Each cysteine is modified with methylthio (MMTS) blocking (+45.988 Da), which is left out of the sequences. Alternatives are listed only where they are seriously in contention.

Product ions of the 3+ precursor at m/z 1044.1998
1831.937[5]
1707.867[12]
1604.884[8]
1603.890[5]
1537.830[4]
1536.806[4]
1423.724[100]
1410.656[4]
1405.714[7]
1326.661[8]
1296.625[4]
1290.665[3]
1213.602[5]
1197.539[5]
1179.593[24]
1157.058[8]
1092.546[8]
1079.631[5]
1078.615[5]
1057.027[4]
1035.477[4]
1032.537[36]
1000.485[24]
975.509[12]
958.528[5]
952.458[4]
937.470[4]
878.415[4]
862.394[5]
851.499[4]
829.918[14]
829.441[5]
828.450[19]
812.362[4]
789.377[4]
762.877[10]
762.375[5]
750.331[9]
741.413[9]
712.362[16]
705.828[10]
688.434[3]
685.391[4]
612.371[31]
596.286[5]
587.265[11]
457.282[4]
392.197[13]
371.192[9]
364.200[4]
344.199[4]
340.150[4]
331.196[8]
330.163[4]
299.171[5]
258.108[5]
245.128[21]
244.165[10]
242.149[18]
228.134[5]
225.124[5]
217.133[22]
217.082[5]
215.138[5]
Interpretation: TDIEQYKN[Deamidated]GFVNLALPFFGFSEPIASPK - highly likely
Calculated mass: 3129.5699 Da
Precursor error: +2.4 ppm
Backbone bonds with an ion: 20 of 27
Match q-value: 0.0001
Protein match: Ubiquitin-activating enzyme E1 1 (UBA1, P22515)
Organism: Saccharomyces cerevisiae
Neutral mass: 3129.578 Da
Stretches of unproven order: T1-D2, E4-Q5, N8-F10, P23-A25, P27-K28
Explained peaks:
244.17 y2 +PK
331.20 y3 +S
612.37 y6 +PIA
741.41 y7 +E
828.45 y8 +S
975.51 y9 +F
1032.54 y10 +G
1179.59 y11 +F
1326.66 y12 +F
1423.72 y13 +P
712.36 y13 2+
1536.81 y14 +L
217.08 b2 +TD
330.16 b3 +I
587.27 b5 +EQ
750.33 b6 +Y
878.42 b7 +K
1197.54 b10 +N[Deamidated]GF
1296.63 b11 +V
1410.66 b12 +N
705.83 b12 2+
762.38 b13 2+ +L
1707.87 b15 +AL
1405.71 y13-H2O
958.53 y18-H2O 2+
789.38 b14-NH3 2+
217.13 internal PF-CO
228.13 internal NL
245.13 internal PF
258.11 internal EQ
299.17 internal NLA
371.19 internal IEQ
392.20 internal PFF
596.29 internal PFFGF

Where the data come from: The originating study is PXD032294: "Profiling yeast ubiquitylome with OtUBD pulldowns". Origin (species): Saccharomyces cerevisiae. The sample: material: whole cell lysate, affinity pulldown eluate; medium: YPD; time: mid-exponential phase. Cleaved with trypsin. Measured on Q Exactive.